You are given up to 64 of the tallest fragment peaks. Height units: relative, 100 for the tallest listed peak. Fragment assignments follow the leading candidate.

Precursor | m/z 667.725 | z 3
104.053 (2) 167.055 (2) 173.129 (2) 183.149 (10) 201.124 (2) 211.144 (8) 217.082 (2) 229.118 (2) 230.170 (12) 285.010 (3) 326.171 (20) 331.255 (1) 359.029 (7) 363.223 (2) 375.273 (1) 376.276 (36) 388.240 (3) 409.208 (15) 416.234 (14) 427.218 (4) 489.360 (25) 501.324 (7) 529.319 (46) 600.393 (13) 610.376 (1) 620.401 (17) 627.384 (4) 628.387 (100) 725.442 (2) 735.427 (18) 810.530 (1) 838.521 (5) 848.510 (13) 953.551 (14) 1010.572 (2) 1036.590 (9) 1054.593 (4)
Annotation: 376.28 -> y1, 489.36 -> y2, 620.40 -> y3, 735.43 -> y4, 848.51 -> y5, 416.23 -> b2, 529.32 -> b3, 628.39 -> b4, 725.44 -> b5, 838.52 -> b6, 953.55 -> b7, 1054.59 -> b8, 610.38 -> b4-18, 1036.59 -> b8-18, 388.24 -> a2, 501.32 -> a3, 600.39 -> a4, 810.53 -> a6, 173.13 -> int(TV-28), 183.15 -> int(PL-28), 201.12 -> int(TV), 211.14 -> int(PL), 217.08 -> int(DT), 229.12 -> int(LD), 326.17 -> int(PLD), 427.22 -> int(PLDT), 104.05 -> Imm-M, 230.17 -> cleaved tag
Top candidate: [+229.1629]-GELVPLDTVLDMIK[+229.1629] - 99%
Molecular formula: C85[13C]8H159N17[15N]2O26S | Matched intensity: 91% | Cleavages seen: 12 of 13 | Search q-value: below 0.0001 | Source protein: Adenylate kinase isoenzyme 1 isoform X1 (ak1, A0AC58JIH8) | Residues: 64-77 | Neutral mass: 2000.153 Da | Stretches of unproven order: G1-E2

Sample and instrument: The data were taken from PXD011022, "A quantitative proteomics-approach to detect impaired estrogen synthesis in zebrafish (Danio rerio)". The analysed material came from Danio rerio. Digestion enzyme: trypsin. The measurements were made on Q Exactive.